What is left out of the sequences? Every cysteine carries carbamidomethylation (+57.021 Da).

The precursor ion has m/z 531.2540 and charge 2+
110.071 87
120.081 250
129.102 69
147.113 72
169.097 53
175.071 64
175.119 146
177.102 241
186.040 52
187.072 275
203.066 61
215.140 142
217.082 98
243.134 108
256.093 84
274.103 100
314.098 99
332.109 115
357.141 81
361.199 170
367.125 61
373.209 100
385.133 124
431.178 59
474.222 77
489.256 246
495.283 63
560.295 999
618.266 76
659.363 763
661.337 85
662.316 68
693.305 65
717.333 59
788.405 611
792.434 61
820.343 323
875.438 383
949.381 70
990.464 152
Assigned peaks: y_1 +R = 175.119 | y_2 +W = 361.199 | y_3 +Q = 489.256 | y_4 +A = 560.295 | y_5 +V = 659.363 | y_6 +E = 788.405 | y_7 +S = 875.438 | y_8 +N(deam) = 990.464 | b_2 +AN(deam) = 187.072 | b_3 +S = 274.103 | b_3-H2O = 256.093 | b_4-H2O = 385.133 | N(deam)S-CO internal = 175.071 | N(deam)S internal = 203.066 | SE internal = 217.082 | N(deam)SE-H2O internal = 314.098 | N(deam)SE internal = 332.109 | N(deam)SEV internal = 431.178
Putative peptide: AN(deam)SEVAQWR (99%)
Modifications: deamidation on N2; Formula: C45H68N14O16; Explained intensity: 67%; Bond coverage: 8 of 8; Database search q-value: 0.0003; Neutral mass: 1060.493 Da

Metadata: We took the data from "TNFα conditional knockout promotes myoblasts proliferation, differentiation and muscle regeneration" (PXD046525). Species: Mus musculus. Recorded for this sample: material: primary myoblasts; genotype: floxed control (Tnf flox); time: 2 days differentiation; extract: nuclear protein fraction. Digest: trypsin. Spectra were acquired by HCD fragmentation; the instrument was Orbitrap Exploris 480.